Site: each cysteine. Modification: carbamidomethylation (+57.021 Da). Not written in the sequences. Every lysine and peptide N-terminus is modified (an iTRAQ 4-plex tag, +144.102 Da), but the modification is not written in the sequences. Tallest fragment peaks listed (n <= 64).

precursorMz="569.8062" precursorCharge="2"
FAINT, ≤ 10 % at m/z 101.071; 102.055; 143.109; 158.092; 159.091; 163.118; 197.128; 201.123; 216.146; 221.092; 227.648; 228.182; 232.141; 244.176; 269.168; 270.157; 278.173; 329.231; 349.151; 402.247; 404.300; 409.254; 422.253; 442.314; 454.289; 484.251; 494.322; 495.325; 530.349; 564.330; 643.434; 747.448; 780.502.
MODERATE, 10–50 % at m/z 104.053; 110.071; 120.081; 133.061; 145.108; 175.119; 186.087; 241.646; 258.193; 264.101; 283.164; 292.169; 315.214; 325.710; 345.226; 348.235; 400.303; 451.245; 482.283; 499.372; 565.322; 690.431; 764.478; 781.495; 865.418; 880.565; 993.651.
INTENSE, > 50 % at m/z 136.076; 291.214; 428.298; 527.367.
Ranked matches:
#1 VALVYGQMN - 99%
Mods: only the fixed ones | Theoretical neutral mass: 1137.5974 Da | Precursor mass error: +0.4 ppm | Explained intensity: 42% | Bond coverage: 8 of 8 | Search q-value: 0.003 | Peptide ends: one end was not made by the enzyme | Residues the ladder does not order: none
What each peak is: 101.071 (immonium Q), 104.053 (immonium M), 133.061 (y1), 136.076 (immonium Y), 145.108 (cleaved tag), 244.176 (b1), 264.101 (y2), 315.214 (b2), 349.151 (internal-YGQ), 400.303 (a3), 428.298 (b3), 499.372 (a4), 527.367 (b4), 690.431 (b5), 747.448 (b6)

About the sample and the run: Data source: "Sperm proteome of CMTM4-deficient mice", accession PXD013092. Organism: Mus musculus. Sample details: material: sperm; itraq mix: Cmtm4 knockout and wild type. The sample was digested using trypsin. The data come from Q Exactive.